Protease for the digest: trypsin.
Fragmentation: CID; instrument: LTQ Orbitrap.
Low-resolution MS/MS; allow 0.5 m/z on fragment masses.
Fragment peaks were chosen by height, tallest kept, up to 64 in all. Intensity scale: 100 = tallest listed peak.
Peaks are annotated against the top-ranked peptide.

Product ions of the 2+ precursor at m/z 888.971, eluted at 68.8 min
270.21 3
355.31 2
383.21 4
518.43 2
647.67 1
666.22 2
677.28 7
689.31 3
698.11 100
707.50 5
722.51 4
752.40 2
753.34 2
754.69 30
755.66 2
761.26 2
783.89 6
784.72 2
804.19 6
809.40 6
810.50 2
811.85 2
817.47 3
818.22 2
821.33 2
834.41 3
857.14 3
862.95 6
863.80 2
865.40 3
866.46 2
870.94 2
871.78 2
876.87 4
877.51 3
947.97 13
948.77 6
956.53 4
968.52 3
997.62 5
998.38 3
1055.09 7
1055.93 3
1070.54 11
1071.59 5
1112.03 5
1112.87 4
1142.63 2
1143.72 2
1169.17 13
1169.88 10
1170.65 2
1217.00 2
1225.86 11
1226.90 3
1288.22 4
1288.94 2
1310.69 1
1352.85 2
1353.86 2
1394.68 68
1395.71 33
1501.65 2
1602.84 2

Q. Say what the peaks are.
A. 518.43 is y4 | 722.51 is y6 +GM[Oxidation] | 809.40 is y7 +S | 956.53 is y8 +F | 1070.54 is y9 +N | 1169.88 is y10 +V | 1394.68 is y12 +PQ | 698.11 is y12^2+ | 754.69 is y13^2+ +I | 804.19 is y14^2+ +V | 270.21 is b3 +GIV | 383.21 is b4 +I | 707.50 is b7 +PQV | 968.52 is b9 +NF | 1602.84 is b15 | 810.50 is y7 13C | 1071.59 is y9 13C | 1395.71 is y12 13C

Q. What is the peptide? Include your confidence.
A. GIVIPQVNFSGM[Oxidation]ELTR, very high, 99%

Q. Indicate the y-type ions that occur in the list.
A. y4, y6, y7, y8, y9, y10, y12, y13 and y14.

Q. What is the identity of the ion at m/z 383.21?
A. It is b4 at m/z 383.21: the first 4 residues (GIVI), charge 1+.

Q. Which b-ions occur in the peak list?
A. b3, b4, b7, b9 and b15.